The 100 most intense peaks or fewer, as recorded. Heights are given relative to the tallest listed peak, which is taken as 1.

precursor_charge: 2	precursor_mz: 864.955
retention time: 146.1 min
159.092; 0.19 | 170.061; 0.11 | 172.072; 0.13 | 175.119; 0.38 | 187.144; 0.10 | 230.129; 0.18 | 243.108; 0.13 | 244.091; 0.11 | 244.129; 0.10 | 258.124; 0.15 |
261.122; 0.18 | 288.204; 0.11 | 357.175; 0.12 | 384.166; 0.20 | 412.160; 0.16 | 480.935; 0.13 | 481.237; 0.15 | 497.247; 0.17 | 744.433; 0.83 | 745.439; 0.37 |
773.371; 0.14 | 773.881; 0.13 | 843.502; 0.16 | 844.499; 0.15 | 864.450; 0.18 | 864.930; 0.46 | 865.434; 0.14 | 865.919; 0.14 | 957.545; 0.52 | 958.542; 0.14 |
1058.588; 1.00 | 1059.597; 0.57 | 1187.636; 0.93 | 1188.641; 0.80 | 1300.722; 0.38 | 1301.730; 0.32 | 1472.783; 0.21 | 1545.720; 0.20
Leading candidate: WAGNLETNVSQQLLR
Estimated confidence: confident
Not ruled out: nothing close
Modifications: none; Formula: C75H121N23O24; Explained intensity: 73%; Cleavages seen: 9 of 14; Species: Pseudomonas aeruginosa; Measured neutral mass: 1727.895 Da
Fragment annotation: 1058.588 y9, 1187.636 y10, 744.433 y6, 1188.641 y10 M+1, 1059.597 y9 M+1, 957.545 y8, 175.119 y1, 1300.722 y11, 745.439 y6 M+1, 1301.730 y11 M+1, 159.092 imm W, 230.129 a2, 412.160 b4-NH3, 843.502 y7, 258.124 b2, 844.499 y7 M+1, 958.542 y8 M+1, 243.108 internal-AGN, 172.072 internal-GN, 357.175 internal-NLE, 288.204 y2

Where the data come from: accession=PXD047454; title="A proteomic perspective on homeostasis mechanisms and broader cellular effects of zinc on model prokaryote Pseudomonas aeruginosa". The analysed material came from Pseudomonas aeruginosa PAO1. Sample details: material: cells; medium: M9 minimal medium; time: 16 h (mid-log phase). Enzyme used for proteolysis: trypsin. Instrument | Q Exactive.